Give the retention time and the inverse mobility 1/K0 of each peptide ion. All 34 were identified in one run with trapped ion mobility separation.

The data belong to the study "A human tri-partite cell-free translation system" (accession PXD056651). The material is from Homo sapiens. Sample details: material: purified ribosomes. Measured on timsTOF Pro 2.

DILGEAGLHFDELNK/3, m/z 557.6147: 84.3 min, 1/K0 0.806
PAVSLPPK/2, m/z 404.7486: 36.9 min, 1/K0 0.726
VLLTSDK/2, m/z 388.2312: 24.0 min, 1/K0 0.737
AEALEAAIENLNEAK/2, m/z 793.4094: 76.3 min, 1/K0 1.088
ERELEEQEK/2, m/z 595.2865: 9.8 min, 1/K0 0.874
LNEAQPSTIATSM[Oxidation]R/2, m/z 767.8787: 33.1 min, 1/K0 0.996
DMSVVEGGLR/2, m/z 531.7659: 52.6 min, 1/K0 0.837
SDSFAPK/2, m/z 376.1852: 16.6 min, 1/K0 0.714
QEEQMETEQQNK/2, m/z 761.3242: 10.9 min, 1/K0 0.974
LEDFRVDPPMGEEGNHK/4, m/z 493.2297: 49.4 min, 1/K0 0.793
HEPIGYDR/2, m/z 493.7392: 15.7 min, 1/K0 0.818
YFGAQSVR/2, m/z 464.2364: 29.5 min, 1/K0 0.802
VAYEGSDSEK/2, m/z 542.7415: 11.9 min, 1/K0 0.839
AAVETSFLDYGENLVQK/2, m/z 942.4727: 88.0 min, 1/K0 1.135
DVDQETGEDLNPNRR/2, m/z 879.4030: 28.2 min, 1/K0 1.038
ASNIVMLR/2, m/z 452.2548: 46.3 min, 1/K0 0.781
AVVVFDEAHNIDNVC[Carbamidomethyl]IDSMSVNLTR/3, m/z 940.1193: 91.1 min, 1/K0 1.121
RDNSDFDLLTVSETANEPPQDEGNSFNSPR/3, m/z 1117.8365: 77.3 min, 1/K0 1.063
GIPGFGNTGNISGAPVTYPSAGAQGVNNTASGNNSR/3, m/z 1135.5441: 78.1 min, 1/K0 1.079
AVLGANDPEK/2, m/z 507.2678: 22.5 min, 1/K0 0.839
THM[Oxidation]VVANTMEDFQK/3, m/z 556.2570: 39.1 min, 1/K0 0.817
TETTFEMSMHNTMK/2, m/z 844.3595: 46.1 min, 1/K0 1.078
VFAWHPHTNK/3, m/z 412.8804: 24.9 min, 1/K0 0.745
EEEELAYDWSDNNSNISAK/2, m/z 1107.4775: 63.6 min, 1/K0 1.170
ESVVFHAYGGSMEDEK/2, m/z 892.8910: 46.8 min, 1/K0 1.083
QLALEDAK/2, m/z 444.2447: 30.4 min, 1/K0 0.795
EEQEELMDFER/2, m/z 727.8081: 60.0 min, 1/K0 0.968
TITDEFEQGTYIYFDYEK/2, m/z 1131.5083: 94.2 min, 1/K0 1.212
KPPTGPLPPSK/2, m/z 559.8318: 21.4 min, 1/K0 0.859
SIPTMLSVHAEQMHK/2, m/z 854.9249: 50.8 min, 1/K0 1.130
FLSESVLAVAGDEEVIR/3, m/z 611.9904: 91.5 min, 1/K0 0.902
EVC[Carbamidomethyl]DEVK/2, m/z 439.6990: 13.5 min, 1/K0 0.761
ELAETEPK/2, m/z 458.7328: 16.2 min, 1/K0 0.822
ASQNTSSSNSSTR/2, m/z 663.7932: 2.7 min, 1/K0 0.905